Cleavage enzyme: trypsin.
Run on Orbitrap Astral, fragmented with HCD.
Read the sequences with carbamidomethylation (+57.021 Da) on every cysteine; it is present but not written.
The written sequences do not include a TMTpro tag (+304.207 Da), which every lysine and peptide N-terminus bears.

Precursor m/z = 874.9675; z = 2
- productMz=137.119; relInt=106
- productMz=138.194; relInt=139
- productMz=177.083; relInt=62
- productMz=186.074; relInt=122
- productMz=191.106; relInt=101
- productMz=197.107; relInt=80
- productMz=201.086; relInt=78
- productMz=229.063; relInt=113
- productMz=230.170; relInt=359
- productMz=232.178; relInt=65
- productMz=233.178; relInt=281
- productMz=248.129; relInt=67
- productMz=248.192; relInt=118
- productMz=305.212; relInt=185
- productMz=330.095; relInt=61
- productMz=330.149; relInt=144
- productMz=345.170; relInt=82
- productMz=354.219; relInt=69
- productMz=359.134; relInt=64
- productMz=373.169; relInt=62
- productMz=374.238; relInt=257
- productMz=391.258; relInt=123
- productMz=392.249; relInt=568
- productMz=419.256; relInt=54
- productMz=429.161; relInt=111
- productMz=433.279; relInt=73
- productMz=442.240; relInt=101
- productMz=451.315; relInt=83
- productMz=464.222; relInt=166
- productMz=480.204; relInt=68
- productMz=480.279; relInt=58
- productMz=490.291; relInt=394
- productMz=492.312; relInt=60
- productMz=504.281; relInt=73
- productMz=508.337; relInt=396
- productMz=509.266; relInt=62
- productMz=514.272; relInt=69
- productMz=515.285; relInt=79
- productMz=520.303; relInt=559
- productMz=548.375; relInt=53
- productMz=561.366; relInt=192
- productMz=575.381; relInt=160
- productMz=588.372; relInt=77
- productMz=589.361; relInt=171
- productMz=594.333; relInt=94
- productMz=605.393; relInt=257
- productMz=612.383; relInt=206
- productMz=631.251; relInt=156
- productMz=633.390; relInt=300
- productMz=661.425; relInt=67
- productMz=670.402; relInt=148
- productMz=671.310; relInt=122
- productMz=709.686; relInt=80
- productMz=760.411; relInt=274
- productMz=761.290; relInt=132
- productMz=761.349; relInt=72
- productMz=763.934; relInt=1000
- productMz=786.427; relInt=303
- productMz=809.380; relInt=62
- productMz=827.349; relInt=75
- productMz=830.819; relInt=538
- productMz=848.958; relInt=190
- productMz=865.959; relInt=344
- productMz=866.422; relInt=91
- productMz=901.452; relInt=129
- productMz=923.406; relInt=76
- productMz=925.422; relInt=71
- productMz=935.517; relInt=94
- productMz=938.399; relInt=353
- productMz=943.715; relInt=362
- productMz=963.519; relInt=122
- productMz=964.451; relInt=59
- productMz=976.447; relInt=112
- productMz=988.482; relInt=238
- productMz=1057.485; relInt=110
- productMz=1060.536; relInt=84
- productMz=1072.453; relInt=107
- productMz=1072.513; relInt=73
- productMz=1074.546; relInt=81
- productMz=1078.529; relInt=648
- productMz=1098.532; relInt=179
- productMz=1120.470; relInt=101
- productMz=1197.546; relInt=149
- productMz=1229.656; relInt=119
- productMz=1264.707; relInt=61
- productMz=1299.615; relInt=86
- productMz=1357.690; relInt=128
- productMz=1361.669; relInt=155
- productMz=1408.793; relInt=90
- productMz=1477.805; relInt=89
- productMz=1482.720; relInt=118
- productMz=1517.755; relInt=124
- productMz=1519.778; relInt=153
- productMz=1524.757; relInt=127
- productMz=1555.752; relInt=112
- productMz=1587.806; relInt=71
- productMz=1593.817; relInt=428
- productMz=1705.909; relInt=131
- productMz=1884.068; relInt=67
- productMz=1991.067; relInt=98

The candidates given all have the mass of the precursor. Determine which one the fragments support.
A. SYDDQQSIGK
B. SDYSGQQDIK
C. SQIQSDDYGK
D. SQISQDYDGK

Answer: C, SQIQSDDYGK.

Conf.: 0.99
Annotation: {"305.212": "tag ion", "392.249": "b1", "451.315": "y1", "492.312": "a2", "508.337": "y2", "520.303": "b2", "605.393": "a3", "633.390": "b3", "786.427": "y4", "865.959": "precursor-H2O²⁺", "901.452": "y5", "963.519": "b6", "988.482": "y6", "1060.536": "b7-H2O", "1078.529": "b7", "1098.532": "y7-H2O", "1229.656": "y8", "1357.690": "y9"}